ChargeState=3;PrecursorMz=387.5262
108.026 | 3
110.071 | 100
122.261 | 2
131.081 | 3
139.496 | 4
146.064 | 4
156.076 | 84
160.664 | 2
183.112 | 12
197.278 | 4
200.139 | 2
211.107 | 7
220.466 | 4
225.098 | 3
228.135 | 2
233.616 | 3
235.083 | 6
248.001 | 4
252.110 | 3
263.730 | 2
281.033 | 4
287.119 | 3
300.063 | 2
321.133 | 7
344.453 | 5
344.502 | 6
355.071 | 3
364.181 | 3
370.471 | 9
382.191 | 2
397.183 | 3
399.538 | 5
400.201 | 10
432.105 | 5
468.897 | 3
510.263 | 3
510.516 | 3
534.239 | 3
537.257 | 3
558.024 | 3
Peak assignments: 110.071 [immonium H] | 156.076 [y(1)] | 200.139 [a(2)] | 211.107 [b(2)-NH3] | 225.098 [HS internal] | 228.135 [b(2)] | 252.110 [NH internal] | 287.119 [y(2)] | 382.191 [y(3)-H2O] | 397.183 [HSAT internal] | 400.201 [y(3)] | 537.257 [y(4)]
Shortlist:
* LNHSATHLMH (confidence 0.95)
PTMs: none; Calculated mass: 1159.5557 Da; Precursor mass error: +1.0 ppm; Protein: Alanine--tRNA ligase (alaS, Q8X3W8); Protein positions: 562-571; Specificity: one end was not made by the enzyme; Order not shown by the fragments: L1-N2, H3-T6

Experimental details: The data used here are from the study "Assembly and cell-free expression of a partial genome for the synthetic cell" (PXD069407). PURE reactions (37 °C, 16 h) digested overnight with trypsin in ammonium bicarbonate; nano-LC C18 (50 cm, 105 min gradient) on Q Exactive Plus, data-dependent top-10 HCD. Sample conditions: material: cell-free expression reaction (PURE system); time: 16 h at 37 °C; extract: tryptic digest. Proteolytic enzyme: trypsin.